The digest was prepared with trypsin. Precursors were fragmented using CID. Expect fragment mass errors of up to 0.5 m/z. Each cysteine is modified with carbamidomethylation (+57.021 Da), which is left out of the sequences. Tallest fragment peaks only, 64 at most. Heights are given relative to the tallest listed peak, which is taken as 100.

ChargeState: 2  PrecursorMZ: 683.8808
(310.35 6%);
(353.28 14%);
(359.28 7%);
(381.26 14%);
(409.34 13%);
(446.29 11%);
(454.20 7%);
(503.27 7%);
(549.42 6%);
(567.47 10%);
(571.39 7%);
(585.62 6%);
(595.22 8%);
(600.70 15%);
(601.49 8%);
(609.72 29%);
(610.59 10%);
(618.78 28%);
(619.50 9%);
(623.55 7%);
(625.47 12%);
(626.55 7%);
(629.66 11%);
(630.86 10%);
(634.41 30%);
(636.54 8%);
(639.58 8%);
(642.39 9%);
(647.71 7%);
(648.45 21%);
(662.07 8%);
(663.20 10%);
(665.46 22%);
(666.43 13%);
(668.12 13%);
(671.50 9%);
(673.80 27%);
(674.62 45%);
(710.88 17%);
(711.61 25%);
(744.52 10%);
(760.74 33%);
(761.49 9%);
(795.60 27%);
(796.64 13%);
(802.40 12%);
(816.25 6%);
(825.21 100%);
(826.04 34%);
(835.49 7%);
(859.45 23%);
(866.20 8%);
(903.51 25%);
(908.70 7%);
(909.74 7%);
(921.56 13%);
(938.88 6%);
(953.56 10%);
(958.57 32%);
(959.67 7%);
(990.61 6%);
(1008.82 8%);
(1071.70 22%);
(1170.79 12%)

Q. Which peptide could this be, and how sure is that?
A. VPVIVDAGIGSPKD
Chance of being right: 99%
Also possible: none in contention

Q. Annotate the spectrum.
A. 674.62 -> precursor-18(2+), 958.57 -> y10, 634.41 -> y13(2+), 903.51 -> b10-18, 859.45 -> y9, 1071.70 -> y11, 381.26 -> a4, 409.34 -> b4, 921.56 -> b10, 1170.79 -> y12, 446.29 -> y4, 744.52 -> y8, 1008.82 -> b11, 959.67 -> y10 M+1, 623.55 -> b6, 503.27 -> y5, 359.28 -> y3, 990.61 -> b11-18

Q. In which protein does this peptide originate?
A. Thiazole synthase (thiG, O31618), residues 179 to 192.

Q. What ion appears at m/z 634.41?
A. m/z 634.41: y13(2+), the last 13 residues (PVIVDAGIGSPKD), charge 2+.

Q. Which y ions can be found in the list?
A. y3, y4, y5, y8, y9, y10, y11, y12 and y13.